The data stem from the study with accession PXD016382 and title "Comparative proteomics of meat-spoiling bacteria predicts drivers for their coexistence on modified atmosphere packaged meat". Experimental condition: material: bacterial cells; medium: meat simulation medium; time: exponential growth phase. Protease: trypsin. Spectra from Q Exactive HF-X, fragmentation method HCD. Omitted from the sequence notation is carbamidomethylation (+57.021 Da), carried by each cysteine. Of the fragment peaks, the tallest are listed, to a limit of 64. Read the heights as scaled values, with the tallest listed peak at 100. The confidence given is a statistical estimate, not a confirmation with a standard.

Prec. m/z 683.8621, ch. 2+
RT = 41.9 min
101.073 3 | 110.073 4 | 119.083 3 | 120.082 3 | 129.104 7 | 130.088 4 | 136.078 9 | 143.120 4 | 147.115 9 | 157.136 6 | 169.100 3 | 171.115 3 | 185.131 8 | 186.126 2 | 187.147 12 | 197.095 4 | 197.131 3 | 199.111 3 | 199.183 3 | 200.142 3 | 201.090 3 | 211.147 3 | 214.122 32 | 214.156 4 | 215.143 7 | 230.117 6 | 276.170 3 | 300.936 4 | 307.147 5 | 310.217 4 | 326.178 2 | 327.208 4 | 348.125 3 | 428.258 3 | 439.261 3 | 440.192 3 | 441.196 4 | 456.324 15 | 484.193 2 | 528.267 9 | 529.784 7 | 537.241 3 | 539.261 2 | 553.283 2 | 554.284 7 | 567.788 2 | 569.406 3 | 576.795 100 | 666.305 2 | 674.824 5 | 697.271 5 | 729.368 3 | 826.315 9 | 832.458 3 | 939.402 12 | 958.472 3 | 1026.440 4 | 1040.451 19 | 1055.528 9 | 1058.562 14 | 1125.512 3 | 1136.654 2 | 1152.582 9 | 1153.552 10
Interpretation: ITPPTQFGTGGYK
Confidence: 0.90
Precursor error: +12.3 ppm
Explained intensity: 45%
Backbone bonds with an ion: 5 of 12
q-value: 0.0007
Measured neutral mass: 1365.710 Da
Order taken from the database: I1-T2, T5-Q6, F7-Y12
Peaks accounted for:
101.073 3 = immonium Q | 110.073 4 = unassigned | 119.083 3 = unassigned | 120.082 3 = immonium F | 129.104 7 = y1-H2O | 130.088 4 = y1-NH3 | 136.078 9 = immonium Y | 143.120 4 = unassigned | 147.115 9 = y1 | 157.136 6 = unassigned | 169.100 3 = unassigned | 171.115 3 = int. TP-CO | 185.131 8 = unassigned | 186.126 2 = unassigned | 187.147 12 = a2 | 197.095 4 = unassigned | 197.131 3 = b2-H2O | 199.111 3 = int. TP | 199.183 3 = unassigned | 200.142 3 = unassigned | 201.090 3 = unassigned | 211.147 3 = unassigned | 214.122 32 = unassigned | 214.156 4 = unassigned | 215.143 7 = b2 | 230.117 6 = int. TQ | 276.170 3 = unassigned | 300.936 4 = unassigned | 307.147 5 = unassigned | 310.217 4 = unassigned | 326.178 2 = unassigned | 327.208 4 = unassigned | 348.125 3 = unassigned | 428.258 3 = unassigned | 439.261 3 = unassigned | 440.192 3 = unassigned | 441.196 4 = unassigned | 456.324 15 = unassigned | 484.193 2 = unassigned | 528.267 9 = y10^2 | 529.784 7 = unassigned | 537.241 3 = unassigned | 539.261 2 = unassigned | 553.283 2 = unassigned | 554.284 7 = unassigned | 567.788 2 = y11-H2O^2 | 569.406 3 = unassigned | 576.795 100 = y11^2 | 666.305 2 = unassigned | 674.824 5 = unassigned | 697.271 5 = unassigned | 729.368 3 = y7 | 826.315 9 = unassigned | 832.458 3 = unassigned | 939.402 12 = unassigned | 958.472 3 = y9 | 1026.440 4 = unassigned | 1040.451 19 = unassigned | 1055.528 9 = y10 | 1058.562 14 = unassigned | 1125.512 3 = unassigned | 1136.654 2 = unassigned | 1152.582 9 = y11 | 1153.552 10 = unassigned
Probable second peptide in the scan: VNITLECTECK, 2+, precursor 683.83. Ions: b2 = 214.122; y2 = 307.147; b3 = 327.208; b4 = 428.258; y4 = 537.241; y5 = 697.271; y6 = 826.315; y7 = 939.402; y8 = 1040.451